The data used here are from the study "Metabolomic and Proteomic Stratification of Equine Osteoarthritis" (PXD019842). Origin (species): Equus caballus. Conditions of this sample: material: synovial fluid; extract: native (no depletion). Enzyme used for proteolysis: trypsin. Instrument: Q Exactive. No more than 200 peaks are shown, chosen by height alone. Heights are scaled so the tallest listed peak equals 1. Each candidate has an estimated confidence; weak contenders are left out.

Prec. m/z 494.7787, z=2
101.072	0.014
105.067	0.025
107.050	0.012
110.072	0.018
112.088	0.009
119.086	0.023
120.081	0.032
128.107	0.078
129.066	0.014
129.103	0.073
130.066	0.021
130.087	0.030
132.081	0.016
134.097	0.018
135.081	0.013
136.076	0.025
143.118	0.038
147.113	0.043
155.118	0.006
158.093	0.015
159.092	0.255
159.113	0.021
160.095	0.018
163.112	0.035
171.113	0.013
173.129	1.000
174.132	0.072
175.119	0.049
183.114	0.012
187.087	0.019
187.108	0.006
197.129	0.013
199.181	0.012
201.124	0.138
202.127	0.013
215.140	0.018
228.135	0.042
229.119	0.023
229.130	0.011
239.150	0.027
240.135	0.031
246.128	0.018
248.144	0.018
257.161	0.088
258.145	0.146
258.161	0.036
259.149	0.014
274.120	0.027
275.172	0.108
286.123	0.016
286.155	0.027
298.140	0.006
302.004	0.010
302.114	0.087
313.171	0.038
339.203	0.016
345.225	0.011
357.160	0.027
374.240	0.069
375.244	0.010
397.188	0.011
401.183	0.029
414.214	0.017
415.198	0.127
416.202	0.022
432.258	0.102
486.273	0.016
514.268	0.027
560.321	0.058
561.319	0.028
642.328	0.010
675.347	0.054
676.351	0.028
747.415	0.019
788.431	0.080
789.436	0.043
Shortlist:
1. SILDWVQK | almost certain
Formula: C46H73N11O13; Theoretical neutral mass: 987.5389 Da; Mass error: +4.0 ppm; Source protein: Haptoglobin (LOC100067869, F6XWM5); Neutral mass: 987.543 Da; Termini: one end was not made by the enzyme; Residues the ladder does not order: S1-I2
What each peak is:
| m/z | ion |
|---|---|
| 173.129 | a2+ |
| 159.092 | imm(W) |
| 258.145 | y2-NH3+ |
| 201.124 | b2+ |
| 415.198 | int. LDW |
| 275.172 | y2+ |
| 257.161 | y2-H2O+ |
| 302.114 | int. DW |
| 788.431 | y6+ |
| 129.103 | y1-H2O+ |
| 174.132 | a2+ isotope |
| 374.240 | y3+ |
| 560.321 | y4+ |
| 675.347 | y5+ |
| 147.113 | y1+ |
| 789.436 | y6+ isotope |
| 228.135 | int. VQ |
| 258.161 | int. WV-CO |
| 130.087 | y1-NH3+ |
| 401.183 | int. DWV |
| 561.319 | y4+ isotope |
| 676.351 | y5+ isotope |
| 514.268 | int. LDWV |
| 274.120 | int. DW-CO |
| 286.155 | int. WV |
| 229.119 | int. LD |
| 416.202 | int. LDW isotope |
| 160.095 | imm(W) isotope |
| 414.214 | int. WVQ |
| 259.149 | y2-NH3+ isotope |
| 101.072 | imm(Q) |
| 202.127 | b2+ isotope |
| 183.114 | b2-H2O+ |
| 375.244 | y3+ isotope |